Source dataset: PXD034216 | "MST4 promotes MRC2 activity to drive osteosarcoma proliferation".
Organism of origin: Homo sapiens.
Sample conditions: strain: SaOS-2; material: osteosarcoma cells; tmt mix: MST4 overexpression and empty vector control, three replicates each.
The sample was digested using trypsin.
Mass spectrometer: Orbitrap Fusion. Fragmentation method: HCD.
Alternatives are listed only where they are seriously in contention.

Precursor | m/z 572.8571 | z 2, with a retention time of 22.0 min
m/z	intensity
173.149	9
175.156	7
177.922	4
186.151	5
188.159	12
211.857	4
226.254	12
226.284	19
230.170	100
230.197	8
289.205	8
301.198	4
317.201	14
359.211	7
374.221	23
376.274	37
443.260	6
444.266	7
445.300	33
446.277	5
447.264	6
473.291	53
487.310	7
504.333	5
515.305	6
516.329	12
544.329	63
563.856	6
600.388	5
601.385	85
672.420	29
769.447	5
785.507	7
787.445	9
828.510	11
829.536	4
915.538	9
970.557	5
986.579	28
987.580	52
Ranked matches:
1) [TMT6plex]-SGVAPQK[TMT6plex]	near certain, 99%
PTMs: a TMT 6/10/11-plex tag on the N-terminus and a TMT 6/10/11-plex tag on K7
Chemical formula: C45[13C]8H91N11[15N]2O14
Calculated mass: 1143.7018 Da
Backbone bonds with an ion: 6 of 6
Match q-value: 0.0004
Species: Homo sapiens
Precursor neutral mass: 1143.700 Da
Order not shown by the fragments: none
Fragment ions:
  230.170 tag ion
  289.205 a1
  317.201 b1
  374.221 b2
  376.274 y1
  445.300 a3
  473.291 b3
  487.310 y2-NH3
  504.333 y2
  516.329 a4
  544.329 b4
  563.856 precursor-H2O(2+)
  601.385 y3
  672.420 y4
  828.510 y6